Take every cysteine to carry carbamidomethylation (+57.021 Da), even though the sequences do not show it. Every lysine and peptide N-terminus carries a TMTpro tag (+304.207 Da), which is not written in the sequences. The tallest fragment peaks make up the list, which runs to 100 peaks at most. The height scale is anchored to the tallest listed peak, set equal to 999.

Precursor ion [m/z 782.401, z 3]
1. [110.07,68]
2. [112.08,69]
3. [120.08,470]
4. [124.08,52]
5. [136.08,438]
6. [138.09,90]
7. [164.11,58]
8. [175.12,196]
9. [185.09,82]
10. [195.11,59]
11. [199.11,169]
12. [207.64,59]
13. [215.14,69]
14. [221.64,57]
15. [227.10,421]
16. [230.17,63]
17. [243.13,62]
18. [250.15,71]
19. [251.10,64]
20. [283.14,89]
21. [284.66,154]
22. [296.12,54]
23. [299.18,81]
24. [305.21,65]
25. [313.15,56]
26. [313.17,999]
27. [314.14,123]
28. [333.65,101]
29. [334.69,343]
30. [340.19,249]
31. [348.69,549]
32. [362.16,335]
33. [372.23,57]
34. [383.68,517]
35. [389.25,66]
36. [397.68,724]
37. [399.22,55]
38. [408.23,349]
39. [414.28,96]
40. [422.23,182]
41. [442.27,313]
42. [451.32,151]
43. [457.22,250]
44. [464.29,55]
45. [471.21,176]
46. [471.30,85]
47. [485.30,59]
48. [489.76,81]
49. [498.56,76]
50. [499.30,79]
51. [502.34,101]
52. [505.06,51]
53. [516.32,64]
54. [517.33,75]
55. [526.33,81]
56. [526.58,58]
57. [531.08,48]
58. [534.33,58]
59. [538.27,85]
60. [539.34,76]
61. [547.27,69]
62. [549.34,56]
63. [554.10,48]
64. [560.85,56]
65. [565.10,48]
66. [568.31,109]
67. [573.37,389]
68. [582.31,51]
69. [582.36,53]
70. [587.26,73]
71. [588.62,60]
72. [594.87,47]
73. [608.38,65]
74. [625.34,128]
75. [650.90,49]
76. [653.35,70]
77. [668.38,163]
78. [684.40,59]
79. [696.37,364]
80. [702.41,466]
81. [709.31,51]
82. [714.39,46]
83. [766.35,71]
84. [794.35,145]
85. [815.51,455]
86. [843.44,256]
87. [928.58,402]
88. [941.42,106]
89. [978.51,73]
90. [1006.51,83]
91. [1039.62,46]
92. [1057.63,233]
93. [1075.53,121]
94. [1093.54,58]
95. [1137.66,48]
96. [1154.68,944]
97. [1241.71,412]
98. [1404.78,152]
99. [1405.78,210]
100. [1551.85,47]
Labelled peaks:
- 175.12: y1 +R
- 389.25: y3 +TL
- 502.34: y4 +L
- 573.37: y5 +A
- 702.41: y6 +E
- 815.51: y7 +L
- 928.58: y8 +L
- 1057.63: y9 +E
- 1154.68: y10 +P
- 1241.71: y11 +S
- 1404.78: y12 +Y
- 1551.85: y13 +F
- 442.27: b1 +H
- 221.64: b1^2
- 499.30: b2 +G
- 250.15: b2^2
- 333.65: b3^2 +S[+79.9663]
- 362.16: b4^2 +G
- 794.35: b5 +A
- 397.68: b5^2
- 941.42: b6 +F
- 471.21: b6^2
- 709.31: b10^2
- 372.23: y3-17
- 485.30: y4-17
- 684.40: y6-18
- 1039.62: y9-18
- 1137.66: y10-17
- 568.31: b3-98
- 284.66: b3-98^2
- 625.34: b4-98
- 313.17: b4-98^2
- 696.37: b5-98
- 348.69: b5-98^2
- 843.44: b6-98
- 422.23: b6-98^2
- 1006.51: b7-98
- 1093.54: b8-98
- 547.27: b8-98^2
- 587.26: b8-18^2
- 414.28: a1
- 471.30: a2
- 766.35: a5
- 185.09: SP internal
- 199.11: PE-28 internal
- 215.14: LT internal
- 227.10: PE internal
- 243.13: EL internal
- 251.10: YS internal
- 296.12: SPE-18 internal
- 314.14: SPE internal
- 340.19: PEL internal
- 582.31: PELLE internal
- 653.35: PELLEA internal
- 110.07: imm H
- 120.08: imm F
- 136.08: imm Y
- 305.21: tag ion
- 1405.78: y12+i
Call: HGS[+79.9663]GAFYSPELLEALTLR
Probability correct: 0.99
Mods: phosphorylation on S3; Elemental formula: C97[13C]7H163N24[15N]2O33P; Monoisotopic mass: 2344.1789 Da; Share of listed intensity explained: 75%; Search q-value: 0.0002; Protein's organism: Homo sapiens; Precursor neutral mass: 2344.181 Da

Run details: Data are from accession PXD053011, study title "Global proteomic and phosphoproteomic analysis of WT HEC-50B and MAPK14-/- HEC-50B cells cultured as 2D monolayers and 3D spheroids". Taxonomy: Homo sapiens. Conditions of this sample: strain: HEC-50B; material: cells; time: 12 days culture; extract: phosphopeptides (Fe-NTA enrichment); mixed conditions: wild type and MAPK14 knockout, 2D monolayer and 3D spheroid; fraction: 3. Peptides were generated by digestion with trypsin. The fragmentation method was HCD, and the measurements were made on Orbitrap Exploris 480.